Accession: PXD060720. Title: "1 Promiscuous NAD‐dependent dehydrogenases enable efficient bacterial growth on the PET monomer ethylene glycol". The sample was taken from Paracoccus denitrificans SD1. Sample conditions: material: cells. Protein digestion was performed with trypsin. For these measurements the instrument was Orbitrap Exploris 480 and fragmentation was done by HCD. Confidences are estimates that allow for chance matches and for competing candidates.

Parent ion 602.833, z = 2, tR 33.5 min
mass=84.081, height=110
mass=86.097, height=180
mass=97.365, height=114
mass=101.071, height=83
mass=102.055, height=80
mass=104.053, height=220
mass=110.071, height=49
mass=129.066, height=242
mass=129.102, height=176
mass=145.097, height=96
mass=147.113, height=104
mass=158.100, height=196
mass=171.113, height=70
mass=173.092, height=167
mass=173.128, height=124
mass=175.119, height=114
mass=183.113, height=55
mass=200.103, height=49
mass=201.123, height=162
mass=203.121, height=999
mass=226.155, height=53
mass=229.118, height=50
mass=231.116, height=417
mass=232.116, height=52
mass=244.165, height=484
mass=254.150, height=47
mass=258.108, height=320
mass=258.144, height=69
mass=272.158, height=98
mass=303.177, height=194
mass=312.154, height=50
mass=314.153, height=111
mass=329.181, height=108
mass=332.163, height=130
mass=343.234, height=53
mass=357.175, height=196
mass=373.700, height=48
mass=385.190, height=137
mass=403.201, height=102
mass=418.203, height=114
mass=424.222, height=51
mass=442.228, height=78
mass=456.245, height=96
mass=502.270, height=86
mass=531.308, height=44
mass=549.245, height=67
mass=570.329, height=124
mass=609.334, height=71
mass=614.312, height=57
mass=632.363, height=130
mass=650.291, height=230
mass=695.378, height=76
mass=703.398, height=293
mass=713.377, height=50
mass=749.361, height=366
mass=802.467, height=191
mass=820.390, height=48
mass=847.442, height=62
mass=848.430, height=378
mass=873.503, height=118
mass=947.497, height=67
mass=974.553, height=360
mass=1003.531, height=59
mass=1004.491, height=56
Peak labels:
imm(K-NH3) 84.081
imm(M) 104.053
y1-H2O 129.102
internal TA-CO 145.097
y1 147.113
internal AV 171.113
internal TA 173.092
internal VT-CO 173.128
internal VT-H2O 183.113
internal VT 201.123
a2 203.121
y2-H2O 226.155
b2 231.116
y2 244.165
internal VTA-H2O 254.150
internal VTA 272.158
b3-H2O 314.153
b3 332.163
y3 343.234
b4-H2O 385.190
b4 403.201
b5 502.270
y5 531.308
y6 632.363
y7 703.398
y8 802.467
y9 873.503
y10 974.553
Proposed sequence: MVTAVATTSVPK (0.99)
Calculated monoisotopic mass: 1203.6533 Da; Backbone bonds with an ion: 9 of 11; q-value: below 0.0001; Observed mass: 1203.651 Da; Order not shown by the fragments: M1-V2, T8-S9
Another precursor seems to contribute: GAEVVVTMDGAR (2+), giving b2 129.066, y1 175.119, b3 258.108, y3 303.177, b4 357.175, y4 418.203, b5 456.245, y5 549.245, y6 650.291, y7 749.361, y8 848.430, y9 947.497